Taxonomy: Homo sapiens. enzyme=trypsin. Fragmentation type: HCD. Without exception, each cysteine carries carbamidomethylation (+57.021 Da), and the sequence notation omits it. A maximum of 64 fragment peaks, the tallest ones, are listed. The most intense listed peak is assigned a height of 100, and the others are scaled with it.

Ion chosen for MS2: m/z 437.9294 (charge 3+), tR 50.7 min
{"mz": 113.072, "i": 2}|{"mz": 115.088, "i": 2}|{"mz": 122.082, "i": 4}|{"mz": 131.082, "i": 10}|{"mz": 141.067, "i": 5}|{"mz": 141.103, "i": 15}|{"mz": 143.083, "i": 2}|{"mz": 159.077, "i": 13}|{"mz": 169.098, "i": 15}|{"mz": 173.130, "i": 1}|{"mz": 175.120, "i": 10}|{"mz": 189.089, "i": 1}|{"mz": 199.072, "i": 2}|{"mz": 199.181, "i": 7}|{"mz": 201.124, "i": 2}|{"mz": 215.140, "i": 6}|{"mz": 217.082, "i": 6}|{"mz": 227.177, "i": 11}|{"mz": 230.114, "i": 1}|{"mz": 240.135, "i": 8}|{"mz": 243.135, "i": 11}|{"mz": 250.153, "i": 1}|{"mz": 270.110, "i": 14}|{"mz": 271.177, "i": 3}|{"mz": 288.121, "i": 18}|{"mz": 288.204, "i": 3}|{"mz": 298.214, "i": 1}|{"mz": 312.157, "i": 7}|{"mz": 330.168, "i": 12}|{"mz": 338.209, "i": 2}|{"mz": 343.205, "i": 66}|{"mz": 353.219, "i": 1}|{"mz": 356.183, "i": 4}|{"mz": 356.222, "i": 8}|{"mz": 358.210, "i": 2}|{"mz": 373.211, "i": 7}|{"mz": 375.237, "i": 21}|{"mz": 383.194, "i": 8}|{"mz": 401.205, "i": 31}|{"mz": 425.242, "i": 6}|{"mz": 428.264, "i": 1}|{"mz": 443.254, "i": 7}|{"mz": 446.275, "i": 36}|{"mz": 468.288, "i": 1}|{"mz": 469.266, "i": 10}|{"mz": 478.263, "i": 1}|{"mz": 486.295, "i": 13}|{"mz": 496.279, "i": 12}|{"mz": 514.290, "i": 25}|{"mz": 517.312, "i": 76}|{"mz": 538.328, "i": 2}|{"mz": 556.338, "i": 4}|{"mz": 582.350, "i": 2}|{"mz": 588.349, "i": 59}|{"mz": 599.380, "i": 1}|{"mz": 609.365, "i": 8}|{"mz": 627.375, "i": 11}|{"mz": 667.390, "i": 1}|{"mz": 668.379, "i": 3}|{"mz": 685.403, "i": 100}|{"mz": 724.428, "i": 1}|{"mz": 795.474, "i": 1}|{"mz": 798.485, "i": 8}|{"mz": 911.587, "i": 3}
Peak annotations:
ion	m/z
y1 +R	175.12
y2 +L	288.20
y3 +S	375.24
y4 +A	446.28
y5 +A	517.31
y6 +A	588.35
y7 +P	685.40
y7 2+	343.21
y8 +L	798.49
b2 +AS	159.08
b3 +E	288.12
b4 +L	401.21
b5 +L	514.29
b6 +L	627.38
b7 +P	724.43
y2-NH3	271.18
y3-NH3	358.21
y4-H2O	428.26
y5-H2O 2+	250.15
y7-H2O	667.39
y7-NH3	668.38
b2-H2O	141.07
b3-H2O	270.11
b4-H2O	383.19
b5-H2O	496.28
b6-H2O	609.37
a2	131.08
a4	373.21
a5	486.30
a6	599.38
internal AA-CO	115.09
internal PA-CO	141.10
internal AA	143.08
internal PA	169.10
internal SL-CO	173.13
internal SE-CO	189.09
internal SE-H2O	199.07
internal LL-CO	199.18
internal SL	201.12
internal EL-CO	215.14
internal SE	217.08
internal LL	227.18
internal AAS	230.11
internal PAA	240.14
internal EL	243.14
internal SEL-H2O	312.16
internal SEL	330.17
internal ELL-H2O	338.21
internal LPAA	353.22
internal ELL	356.22
internal SELL	443.25
Assignment: ASELLLPAAASLR
Est. probability: 99%
Other possibilities: none
Mods: none
Elemental formula: C58H102N16O18
Protein's organism: Homo sapiens
Observed mass: 1310.766 Da